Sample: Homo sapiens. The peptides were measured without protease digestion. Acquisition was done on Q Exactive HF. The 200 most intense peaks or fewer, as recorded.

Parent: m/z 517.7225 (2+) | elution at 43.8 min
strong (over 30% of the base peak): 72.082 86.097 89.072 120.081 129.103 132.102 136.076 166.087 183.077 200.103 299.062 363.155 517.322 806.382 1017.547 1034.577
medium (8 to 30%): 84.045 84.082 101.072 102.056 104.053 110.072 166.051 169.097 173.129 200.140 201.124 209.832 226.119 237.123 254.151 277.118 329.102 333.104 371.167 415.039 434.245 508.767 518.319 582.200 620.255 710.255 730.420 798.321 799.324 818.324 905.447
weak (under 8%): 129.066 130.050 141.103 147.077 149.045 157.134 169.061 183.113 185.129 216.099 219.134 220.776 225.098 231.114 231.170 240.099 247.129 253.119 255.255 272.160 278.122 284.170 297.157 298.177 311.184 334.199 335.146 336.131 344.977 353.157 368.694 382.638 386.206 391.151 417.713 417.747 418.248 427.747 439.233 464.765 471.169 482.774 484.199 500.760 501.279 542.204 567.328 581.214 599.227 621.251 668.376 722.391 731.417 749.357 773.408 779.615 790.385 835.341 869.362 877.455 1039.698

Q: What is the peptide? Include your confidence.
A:
#1 AQQSHMDAF, 95%

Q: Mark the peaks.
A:
mz,ion
84.045,imm(Q-NH3)
101.072,imm(Q)
104.053,imm(M)
110.072,imm(H)
120.081,imm(F)
166.087,y1
183.077,b2-NH3
200.103,b2
237.123,y2
335.146,QSH-H2O internal
353.157,QSH internal
391.151,b7-NH3++
471.169,SHMD internal
484.199,QSHM internal
620.255,y5
798.321,b7
799.324,b7 13C
835.341,y7
869.362,b8

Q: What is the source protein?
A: DNA-directed DNA/RNA polymerase mu (POLM, Q9NP87), residues 377 to 385.

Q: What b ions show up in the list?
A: b2, b7 and b8.